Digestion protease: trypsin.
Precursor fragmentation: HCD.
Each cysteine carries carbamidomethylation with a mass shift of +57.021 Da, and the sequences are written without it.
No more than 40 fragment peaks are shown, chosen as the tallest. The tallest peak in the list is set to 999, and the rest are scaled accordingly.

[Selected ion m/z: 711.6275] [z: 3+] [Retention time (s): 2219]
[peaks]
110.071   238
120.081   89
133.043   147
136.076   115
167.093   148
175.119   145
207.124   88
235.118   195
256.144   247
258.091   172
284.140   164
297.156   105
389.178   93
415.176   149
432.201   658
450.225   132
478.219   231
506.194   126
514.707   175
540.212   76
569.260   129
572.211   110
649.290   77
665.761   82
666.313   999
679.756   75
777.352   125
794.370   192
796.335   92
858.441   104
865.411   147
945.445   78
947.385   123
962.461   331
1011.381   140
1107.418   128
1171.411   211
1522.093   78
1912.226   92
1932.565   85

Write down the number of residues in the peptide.
Peptide length = 17 residues.

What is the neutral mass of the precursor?
2131.861 Da, which is the difference m/z − 1.00728 multiplied by 3.

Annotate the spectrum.
175.12 = y1 +R; 432.20 = y3 +PC; 569.26 = y4 +H; 666.31 = y5 +P; 794.37 = y6 +Q; 865.41 = y7 +A; 962.46 = y8 +P; 1011.38 = b8; 506.19 = b8²⁺; 1171.41 = b9 +C; 415.18 = y3-NH3; 649.29 = y5-NH3; 777.35 = y6-NH3; 389.18 = y6-NH3²⁺; 207.12 = internal HP-CO; 235.12 = internal HP; 258.09 = internal PC; 297.16 = internal PAQ; 478.22 = internal WGHP; 110.07 = imm H; 133.04 = imm C(cam)

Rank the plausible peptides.
  (ac)-AWGHPCEMCPAQPHPCR - 99%

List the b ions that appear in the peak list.
b8 and b9.

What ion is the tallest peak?
Peak at m/z 666.313, assigned y5: the last 5 residues (PHPCR), charge 1+.

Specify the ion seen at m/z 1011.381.
m/z 1011.381 is b8: the first 8 residues (AWGHPCEM), charge 1+.

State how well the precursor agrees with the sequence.
Computed m/z 711.6272, giving +0.4 ppm error.